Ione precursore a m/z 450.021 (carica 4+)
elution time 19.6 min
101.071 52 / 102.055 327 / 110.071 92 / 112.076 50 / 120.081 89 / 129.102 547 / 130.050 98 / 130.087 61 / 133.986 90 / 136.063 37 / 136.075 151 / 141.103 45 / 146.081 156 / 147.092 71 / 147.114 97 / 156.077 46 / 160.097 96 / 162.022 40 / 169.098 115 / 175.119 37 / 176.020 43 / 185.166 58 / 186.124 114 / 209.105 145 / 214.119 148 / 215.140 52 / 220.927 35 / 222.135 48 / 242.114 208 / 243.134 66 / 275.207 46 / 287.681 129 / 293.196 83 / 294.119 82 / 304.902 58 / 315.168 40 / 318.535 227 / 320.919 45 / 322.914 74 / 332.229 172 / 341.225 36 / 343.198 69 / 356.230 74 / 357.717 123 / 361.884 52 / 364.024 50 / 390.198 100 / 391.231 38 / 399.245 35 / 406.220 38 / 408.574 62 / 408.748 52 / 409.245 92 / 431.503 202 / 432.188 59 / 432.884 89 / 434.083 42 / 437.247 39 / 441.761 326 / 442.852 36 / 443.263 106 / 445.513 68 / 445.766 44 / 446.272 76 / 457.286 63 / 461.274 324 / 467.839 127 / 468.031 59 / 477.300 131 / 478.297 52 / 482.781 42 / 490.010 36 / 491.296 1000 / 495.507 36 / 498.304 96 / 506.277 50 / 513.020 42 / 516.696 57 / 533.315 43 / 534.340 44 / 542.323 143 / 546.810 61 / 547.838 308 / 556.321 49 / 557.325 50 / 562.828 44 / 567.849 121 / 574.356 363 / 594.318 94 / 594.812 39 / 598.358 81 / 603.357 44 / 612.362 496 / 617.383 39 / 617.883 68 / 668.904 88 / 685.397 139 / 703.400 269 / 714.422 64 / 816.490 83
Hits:
1. RATKKEPAVLELEGKK | 99%
PTMs: none
Elemental formula: C79H141N23O24
Calculated monoisotopic mass: 1796.0520 Da
Explained intensity: 59%
Cleavages seen: 11 of 15
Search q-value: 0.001
Source protein: Adenylyl cyclase-associated protein 1 (CAP1, Q01518)
Protein positions: 313-328
Measured neutral mass: 1796.055 Da
What each peak is:
102.055 imm E
129.102 y1-18
130.087 y1-17
141.103 internal PA-28
147.114 y1
169.098 internal PA
186.124 internal GK
215.140 internal LE-28
222.135 y4-18^2
243.134 internal LE
275.207 y2
287.681 y5^2
293.196 b5^2
315.168 internal EGK
332.229 y3
343.198 y6-18^2
357.717 b6^2
361.884 y10^3
408.574 b11^3
408.748 y7^2
441.761 b8^2
443.263 y4-18
445.513 p-18^4
445.766 p-17^4
446.272 b12^3
457.286 b4
461.274 y4
482.781 b9-17^2
491.296 b9^2
533.315 y10-18^2
542.323 y10^2
547.838 b10^2
557.325 y5-17
574.356 y5
603.357 b11-18^2
612.362 b11^2
668.904 b12^2
685.397 y6-18
703.400 y6
714.422 b6
816.490 y7

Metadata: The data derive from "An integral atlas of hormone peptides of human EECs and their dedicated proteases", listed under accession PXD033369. Sample: Homo sapiens. Recorded for this sample: genotype: CPE knockout. There was no protease digestion in this experiment. The peptides were measured on Orbitrap Exploris 480.